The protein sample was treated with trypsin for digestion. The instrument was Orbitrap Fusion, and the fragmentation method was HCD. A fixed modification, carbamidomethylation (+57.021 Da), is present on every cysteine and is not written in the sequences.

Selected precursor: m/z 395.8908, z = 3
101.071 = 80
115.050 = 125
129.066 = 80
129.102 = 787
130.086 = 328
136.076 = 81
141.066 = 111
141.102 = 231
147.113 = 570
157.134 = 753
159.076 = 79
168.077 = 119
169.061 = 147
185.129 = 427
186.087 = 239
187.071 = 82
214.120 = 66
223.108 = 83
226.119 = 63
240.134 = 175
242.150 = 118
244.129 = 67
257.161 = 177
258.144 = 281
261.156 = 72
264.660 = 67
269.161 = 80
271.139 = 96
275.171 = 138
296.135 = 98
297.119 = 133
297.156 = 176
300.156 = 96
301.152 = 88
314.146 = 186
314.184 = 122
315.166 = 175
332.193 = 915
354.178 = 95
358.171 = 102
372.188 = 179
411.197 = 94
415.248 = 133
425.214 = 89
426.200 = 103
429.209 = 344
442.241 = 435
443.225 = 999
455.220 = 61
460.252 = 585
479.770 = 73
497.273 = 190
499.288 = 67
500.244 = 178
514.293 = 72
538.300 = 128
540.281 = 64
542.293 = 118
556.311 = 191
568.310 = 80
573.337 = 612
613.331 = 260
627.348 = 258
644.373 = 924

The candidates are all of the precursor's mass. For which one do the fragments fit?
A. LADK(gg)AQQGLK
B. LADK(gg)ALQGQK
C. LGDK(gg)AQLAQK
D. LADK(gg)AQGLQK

LADK(gg)ALQGQK, labeled B.

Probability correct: 0.99
What each peak is: 101.071 -> imm. Q, 129.102 -> y1-H2O, 130.086 -> y1-NH3, 147.113 -> y1, 157.134 -> a2, 159.076 -> int. AD-CO, 185.129 -> b2, 186.087 -> int. QG, 187.071 -> int. AD, 242.150 -> int. LQ, 257.161 -> y2-H2O, 258.144 -> y2-NH3, 275.171 -> y2, 300.156 -> b3, 314.146 -> int. QGQ, 314.184 -> y3-H2O, 315.166 -> y3-NH3, 332.193 -> y3, 358.171 -> int. DK(gg), 429.209 -> int. ADK(gg), 442.241 -> y4-H2O, 443.225 -> y4-NH3, 460.252 -> y4, 500.244 -> int. ADK(gg)A, 542.293 -> b4, 556.311 -> y5-NH3, 573.337 -> y5, 613.331 -> b5, 627.348 -> y6-NH3, 644.373 -> y6